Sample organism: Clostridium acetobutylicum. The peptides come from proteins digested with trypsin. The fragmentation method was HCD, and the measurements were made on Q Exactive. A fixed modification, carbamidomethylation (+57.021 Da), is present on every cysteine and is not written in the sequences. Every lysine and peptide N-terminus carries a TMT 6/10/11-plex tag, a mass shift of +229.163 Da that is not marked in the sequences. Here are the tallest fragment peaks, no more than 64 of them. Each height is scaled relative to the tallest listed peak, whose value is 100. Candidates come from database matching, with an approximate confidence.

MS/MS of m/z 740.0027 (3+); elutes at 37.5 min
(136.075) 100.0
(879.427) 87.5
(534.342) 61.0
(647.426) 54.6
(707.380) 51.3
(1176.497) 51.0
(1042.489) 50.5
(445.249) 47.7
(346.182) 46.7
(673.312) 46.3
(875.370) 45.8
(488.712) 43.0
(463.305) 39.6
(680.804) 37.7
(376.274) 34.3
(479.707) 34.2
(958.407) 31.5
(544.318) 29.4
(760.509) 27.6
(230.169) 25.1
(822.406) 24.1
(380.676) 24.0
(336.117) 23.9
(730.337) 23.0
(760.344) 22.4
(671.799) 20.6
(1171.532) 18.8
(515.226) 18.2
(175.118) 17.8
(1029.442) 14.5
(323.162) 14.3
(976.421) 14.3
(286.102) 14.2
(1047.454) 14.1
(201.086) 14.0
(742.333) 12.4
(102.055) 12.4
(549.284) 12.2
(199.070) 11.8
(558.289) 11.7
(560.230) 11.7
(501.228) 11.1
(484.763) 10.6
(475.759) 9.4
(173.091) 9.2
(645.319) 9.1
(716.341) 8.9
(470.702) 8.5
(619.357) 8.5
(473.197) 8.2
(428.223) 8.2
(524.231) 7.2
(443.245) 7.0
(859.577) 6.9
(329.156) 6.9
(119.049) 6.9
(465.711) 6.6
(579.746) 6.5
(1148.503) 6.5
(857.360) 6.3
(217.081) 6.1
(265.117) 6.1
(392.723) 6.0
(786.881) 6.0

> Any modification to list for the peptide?
Yes, this peptide has phosphorylation on Y1.

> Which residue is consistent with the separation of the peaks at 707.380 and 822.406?
The difference is 115.026, which corresponds to aspartate (D), residue mass 115.027.

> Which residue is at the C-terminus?
Arginine (R)

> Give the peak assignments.
102.055,Imm-E
136.075,Imm-Y
173.091,int TA
175.118,y1
199.070,int DT-H2O
201.086,int AE
217.081,int DT
230.169,intact tag
329.156,y3-NH3
336.117,int YGD
346.182,y3
428.223,y4-NH3
445.249,y4
473.197,b1
544.318,y5
560.230,b2
645.319,a3
673.312,b3
707.380,y6
742.333,b4-H2O
760.344,b4
822.406,y7
857.360,b5-H2O
875.370,b5
879.427,y8
958.407,b6-H2O
976.421,b6
1029.442,b7-H2O
1042.489,y9
1047.454,b7
1148.503,a8
1171.532,y10
1176.497,b8

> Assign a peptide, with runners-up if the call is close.
  Y(+79.97)SISDTAEYGDYVVGNR (very strong)